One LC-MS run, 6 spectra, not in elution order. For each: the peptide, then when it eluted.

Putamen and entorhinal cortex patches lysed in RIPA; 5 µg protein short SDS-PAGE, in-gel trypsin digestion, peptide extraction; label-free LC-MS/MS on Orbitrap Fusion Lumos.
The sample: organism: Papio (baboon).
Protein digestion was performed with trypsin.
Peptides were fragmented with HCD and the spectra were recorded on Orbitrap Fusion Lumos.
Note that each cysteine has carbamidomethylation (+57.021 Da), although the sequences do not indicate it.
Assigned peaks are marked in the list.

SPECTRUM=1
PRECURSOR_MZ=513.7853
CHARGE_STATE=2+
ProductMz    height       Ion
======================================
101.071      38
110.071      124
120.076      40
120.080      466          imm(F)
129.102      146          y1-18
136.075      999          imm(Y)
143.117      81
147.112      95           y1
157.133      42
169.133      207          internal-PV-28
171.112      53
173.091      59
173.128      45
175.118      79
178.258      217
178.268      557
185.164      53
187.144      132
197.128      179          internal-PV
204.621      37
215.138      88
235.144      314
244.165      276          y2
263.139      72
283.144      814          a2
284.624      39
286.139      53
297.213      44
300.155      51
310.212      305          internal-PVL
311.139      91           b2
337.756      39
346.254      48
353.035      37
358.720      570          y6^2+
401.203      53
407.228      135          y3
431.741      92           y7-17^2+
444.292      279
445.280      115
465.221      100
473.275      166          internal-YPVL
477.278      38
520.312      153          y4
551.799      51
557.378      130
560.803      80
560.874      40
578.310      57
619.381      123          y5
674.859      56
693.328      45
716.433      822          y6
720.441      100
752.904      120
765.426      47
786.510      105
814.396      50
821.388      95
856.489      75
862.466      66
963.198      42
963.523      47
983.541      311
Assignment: FYPVLYPK
Confidence in the match: very strong
Close rivals: nothing close
Recorded at 53.1 min

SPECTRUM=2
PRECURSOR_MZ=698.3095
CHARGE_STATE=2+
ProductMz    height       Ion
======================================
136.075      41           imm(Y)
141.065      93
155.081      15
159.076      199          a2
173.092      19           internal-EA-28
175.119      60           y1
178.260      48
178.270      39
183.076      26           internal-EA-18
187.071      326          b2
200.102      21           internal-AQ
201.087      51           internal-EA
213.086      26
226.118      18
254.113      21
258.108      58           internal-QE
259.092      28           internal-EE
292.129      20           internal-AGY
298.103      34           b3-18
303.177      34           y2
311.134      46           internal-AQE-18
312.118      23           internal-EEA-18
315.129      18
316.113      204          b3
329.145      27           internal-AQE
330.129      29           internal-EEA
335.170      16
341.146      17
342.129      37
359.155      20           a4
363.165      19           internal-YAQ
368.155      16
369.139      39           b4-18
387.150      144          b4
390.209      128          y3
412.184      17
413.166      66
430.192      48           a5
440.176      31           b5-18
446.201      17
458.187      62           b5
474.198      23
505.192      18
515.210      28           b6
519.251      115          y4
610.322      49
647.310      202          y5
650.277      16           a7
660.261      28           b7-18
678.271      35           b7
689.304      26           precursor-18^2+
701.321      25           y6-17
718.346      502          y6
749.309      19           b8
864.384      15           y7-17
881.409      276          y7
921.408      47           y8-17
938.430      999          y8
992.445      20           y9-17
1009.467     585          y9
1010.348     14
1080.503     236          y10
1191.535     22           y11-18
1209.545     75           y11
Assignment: GEEAAGYAQESQR
Confidence in the match: very strong
Close rivals: nothing close
Recorded at 22.0 min

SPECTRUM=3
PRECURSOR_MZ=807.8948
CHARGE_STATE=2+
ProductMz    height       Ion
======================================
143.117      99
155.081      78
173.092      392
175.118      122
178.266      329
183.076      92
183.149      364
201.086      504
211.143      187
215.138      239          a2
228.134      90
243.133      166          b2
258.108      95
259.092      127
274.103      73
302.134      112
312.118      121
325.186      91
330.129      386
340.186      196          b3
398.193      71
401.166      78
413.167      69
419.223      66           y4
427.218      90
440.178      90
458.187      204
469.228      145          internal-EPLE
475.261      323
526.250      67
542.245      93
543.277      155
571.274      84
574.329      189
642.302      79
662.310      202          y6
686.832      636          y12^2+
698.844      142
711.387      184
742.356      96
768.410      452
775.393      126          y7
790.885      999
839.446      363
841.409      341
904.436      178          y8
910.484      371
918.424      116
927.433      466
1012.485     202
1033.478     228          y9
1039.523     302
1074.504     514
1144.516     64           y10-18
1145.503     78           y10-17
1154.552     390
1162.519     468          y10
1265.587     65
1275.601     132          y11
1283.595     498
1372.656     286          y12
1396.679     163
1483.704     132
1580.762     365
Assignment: LEPLEEEINEGNTK
Confidence in the match: very strong
Close rivals: nothing close
Further peaks fit a co-eluting peptide: AEEAGIGDTPSLEDEAAGHVTQAR/3 at m/z 808.71, with y1 = 175.118, b2 = 201.086, b3 = 330.129, b4 = 401.166, b5 = 458.187, y4 = 475.261, b6 = 571.274, y5 = 574.329, y6 = 711.387, y7 = 768.410, y8 = 839.446, y9 = 910.484, y10 = 1039.523, y11 = 1154.552, y12 = 1283.595, y13 = 1396.679, y14 = 1483.704, y15 = 1580.762
Recorded at 45.9 min

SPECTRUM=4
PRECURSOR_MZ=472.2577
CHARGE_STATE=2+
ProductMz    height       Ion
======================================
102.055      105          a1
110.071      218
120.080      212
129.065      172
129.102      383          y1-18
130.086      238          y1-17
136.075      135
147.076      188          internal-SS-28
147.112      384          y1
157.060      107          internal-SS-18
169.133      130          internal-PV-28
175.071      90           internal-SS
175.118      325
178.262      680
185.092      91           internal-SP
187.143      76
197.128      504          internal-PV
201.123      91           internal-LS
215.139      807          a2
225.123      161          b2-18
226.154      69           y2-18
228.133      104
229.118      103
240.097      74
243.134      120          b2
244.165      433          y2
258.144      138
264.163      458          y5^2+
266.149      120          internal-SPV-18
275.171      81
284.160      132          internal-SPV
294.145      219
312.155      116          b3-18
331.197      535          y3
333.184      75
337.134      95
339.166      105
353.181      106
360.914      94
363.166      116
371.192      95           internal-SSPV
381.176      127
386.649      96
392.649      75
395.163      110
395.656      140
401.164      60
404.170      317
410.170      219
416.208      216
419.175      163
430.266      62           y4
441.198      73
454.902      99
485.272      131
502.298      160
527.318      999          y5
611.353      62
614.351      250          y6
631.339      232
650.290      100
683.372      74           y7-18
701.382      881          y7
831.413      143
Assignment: ELSSPVSPK
Confidence in the match: very strong
Close rivals: nothing close
Recorded at 29.1 min

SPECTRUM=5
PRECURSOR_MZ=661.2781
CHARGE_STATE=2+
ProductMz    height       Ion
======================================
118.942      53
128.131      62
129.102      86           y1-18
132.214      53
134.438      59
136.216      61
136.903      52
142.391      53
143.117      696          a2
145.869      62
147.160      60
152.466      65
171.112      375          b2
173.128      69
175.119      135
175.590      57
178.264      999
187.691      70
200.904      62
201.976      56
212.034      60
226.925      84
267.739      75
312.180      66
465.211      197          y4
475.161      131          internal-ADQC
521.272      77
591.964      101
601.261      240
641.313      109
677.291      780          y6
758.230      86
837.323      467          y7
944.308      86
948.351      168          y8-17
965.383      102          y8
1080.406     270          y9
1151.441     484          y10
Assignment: AVADQCPDSACK
Confidence in the match: very strong
Close rivals: nothing close
Recorded at 19.2 min

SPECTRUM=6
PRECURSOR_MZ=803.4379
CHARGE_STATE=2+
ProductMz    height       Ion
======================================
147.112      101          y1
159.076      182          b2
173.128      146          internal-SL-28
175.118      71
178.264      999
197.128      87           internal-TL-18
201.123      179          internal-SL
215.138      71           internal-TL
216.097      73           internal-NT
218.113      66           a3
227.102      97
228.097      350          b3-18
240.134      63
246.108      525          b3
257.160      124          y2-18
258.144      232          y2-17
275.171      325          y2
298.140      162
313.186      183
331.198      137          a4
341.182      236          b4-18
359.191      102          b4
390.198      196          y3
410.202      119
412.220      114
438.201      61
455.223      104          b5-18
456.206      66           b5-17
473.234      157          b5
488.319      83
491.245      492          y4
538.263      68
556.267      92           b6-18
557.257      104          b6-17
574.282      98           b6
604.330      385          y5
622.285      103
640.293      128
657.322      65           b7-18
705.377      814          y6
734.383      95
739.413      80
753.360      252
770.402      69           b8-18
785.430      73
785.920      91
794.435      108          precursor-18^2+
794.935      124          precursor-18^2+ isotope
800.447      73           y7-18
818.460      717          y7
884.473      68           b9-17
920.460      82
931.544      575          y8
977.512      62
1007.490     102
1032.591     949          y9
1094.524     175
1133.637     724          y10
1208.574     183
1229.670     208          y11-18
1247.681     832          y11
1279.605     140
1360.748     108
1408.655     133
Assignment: TGSLNTTLLTLTDQK
Confidence in the match: very strong
Close rivals: nothing close
Recorded at 60.5 min